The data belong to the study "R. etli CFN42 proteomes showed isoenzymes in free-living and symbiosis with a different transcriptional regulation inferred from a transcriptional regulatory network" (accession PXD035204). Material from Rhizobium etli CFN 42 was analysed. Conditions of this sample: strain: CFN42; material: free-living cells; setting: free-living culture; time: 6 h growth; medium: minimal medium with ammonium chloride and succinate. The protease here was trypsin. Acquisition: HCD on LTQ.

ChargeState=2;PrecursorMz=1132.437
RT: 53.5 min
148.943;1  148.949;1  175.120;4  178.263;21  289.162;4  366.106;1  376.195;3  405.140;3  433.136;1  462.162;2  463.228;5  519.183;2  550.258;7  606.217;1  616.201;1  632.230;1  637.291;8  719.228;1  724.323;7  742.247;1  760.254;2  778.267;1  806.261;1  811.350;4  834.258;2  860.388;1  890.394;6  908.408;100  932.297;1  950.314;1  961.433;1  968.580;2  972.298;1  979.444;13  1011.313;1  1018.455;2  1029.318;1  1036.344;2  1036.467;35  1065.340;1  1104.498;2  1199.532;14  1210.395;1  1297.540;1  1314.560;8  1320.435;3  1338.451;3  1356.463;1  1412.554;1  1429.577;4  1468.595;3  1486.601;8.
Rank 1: GSSGGGN[-17.0265]DYGDDYGAPSSSSSSNR
Estimated confidence: 0.50
Measured neutral mass: 2262.859 Da
Assigned peaks:
175.120: y1
289.162: y2
376.195: y3
433.136: internal-GN[-17.0265]DY
463.228: y4
550.258: y5
637.291: y6
724.323: y7
760.254: b9-H2O
778.267: b9
811.350: y8
890.394: y9-H2O
908.408: y9
932.297: b11-H2O
950.314: b11
961.433: y10-H2O
979.444: y10
1018.455: y11-H2O
1036.467: y11
1065.340: b12
1199.532: y12
1210.395: b13-H2O
1297.540: y13-NH3
1314.560: y13
1338.451: b15-H2O
1356.463: b15
1412.554: y14-NH3
1429.577: y14
1468.595: y15-H2O
1486.601: y15